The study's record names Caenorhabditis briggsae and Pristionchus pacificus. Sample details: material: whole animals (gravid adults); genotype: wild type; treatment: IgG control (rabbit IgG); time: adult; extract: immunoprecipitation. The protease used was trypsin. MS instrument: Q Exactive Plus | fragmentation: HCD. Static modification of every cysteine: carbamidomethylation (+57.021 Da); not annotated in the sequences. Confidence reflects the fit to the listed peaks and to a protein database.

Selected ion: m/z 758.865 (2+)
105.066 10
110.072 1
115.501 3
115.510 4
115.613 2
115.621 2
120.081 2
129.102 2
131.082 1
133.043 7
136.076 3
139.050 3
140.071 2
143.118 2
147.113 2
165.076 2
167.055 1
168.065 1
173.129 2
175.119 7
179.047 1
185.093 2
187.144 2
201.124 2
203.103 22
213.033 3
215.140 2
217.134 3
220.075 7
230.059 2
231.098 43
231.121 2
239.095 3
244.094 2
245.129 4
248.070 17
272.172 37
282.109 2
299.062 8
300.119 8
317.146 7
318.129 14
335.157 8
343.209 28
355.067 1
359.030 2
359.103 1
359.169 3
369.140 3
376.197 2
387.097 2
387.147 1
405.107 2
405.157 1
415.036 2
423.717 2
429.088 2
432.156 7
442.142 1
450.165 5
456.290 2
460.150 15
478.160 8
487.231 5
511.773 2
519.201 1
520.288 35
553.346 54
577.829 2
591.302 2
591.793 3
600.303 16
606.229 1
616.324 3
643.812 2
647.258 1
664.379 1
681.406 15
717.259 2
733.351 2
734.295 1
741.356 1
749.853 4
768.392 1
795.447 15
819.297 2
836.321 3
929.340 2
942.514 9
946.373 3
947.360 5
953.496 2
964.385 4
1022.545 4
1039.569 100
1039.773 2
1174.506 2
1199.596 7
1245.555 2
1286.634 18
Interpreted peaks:
- 120.081: Imm-F
- 133.043: Imm-C(cam)
- 175.119: y1
- 203.103: a2
- 217.134: PF-CO internal
- 220.075: SC-CO internal
- 230.059: SC-H2O internal
- 231.098: b2
- 245.129: PF internal
- 248.070: SC internal
- 272.172: y2
- 300.119: b3-H2O
- 318.129: b3
- 343.209: y3
- 359.169: PFN internal
- 405.157: CPF internal
- 450.165: a4
- 456.290: y4
- 460.150: b4-H2O
- 478.160: b4
- 487.231: PFNQ internal
- 511.773: y9-NH3++
- 519.201: CPFN internal
- 520.288: y9++
- 553.346: y5
- 591.793: y10-NH3++
- 600.303: y10++
- 643.812: y11++
- 664.379: y6-NH3
- 681.406: y6
- 749.853: parent-H2O++
- 795.447: y7
- 819.297: b7-NH3
- 836.321: b7
- 942.514: y8
- 946.373: b8-H2O
- 947.360: b8-NH3
- 964.385: b8
- 1022.545: y9-NH3
- 1039.569: y9
- 1199.596: y10
- 1245.555: b11
- 1286.634: y11
Sequences that fit:
- TESCPFNQPIAPR: 99%
Modified residues: only the fixed ones; Share of listed intensity explained: 80%; Cleavages seen: 11 of 12; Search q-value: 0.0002; Protein match: Basement membrane-specific heparan sulfate proteoglycan core protein (WBGene00099475, A0A8R1YA67); Neutral mass: 1515.715 Da; Stretches of unproven order: T1-E2